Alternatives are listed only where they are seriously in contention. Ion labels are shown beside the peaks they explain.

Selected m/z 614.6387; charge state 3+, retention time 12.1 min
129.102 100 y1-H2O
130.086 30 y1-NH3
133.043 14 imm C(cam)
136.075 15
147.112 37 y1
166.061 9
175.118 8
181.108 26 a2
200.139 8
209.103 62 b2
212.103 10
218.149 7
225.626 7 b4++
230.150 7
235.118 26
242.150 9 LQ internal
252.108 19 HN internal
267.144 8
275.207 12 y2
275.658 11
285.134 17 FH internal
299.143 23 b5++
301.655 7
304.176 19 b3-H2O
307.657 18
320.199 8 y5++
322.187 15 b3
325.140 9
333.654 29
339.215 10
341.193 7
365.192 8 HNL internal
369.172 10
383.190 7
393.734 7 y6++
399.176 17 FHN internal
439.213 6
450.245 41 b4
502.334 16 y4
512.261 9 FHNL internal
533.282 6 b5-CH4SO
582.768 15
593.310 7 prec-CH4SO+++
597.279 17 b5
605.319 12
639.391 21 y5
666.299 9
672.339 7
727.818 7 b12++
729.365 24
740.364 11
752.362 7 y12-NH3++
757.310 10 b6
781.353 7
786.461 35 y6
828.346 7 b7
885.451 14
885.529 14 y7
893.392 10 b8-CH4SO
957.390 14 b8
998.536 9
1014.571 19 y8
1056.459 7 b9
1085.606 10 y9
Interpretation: HALQM[Oxidation]C[Carbamidomethyl]AEVFHNLKK
Estimated confidence: good
Share of listed intensity explained: 68%
Bond coverage: 13 of 14
Measured neutral mass: 1840.894 Da
Order taken from the database: H1-A2

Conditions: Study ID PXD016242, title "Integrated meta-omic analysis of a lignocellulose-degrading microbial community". Sample details: organism: SEM1b microbial consortium (Ruminiclostridium thermocellum, Coprothermobacter proteolyticus, Methanothermobacter thermautotrophicus and others); material: cells from culture; medium: spruce cellulose medium; time: 18 h. Digestion was done with trypsin. Mass spectrometer Q Exactive, fragmentation HCD.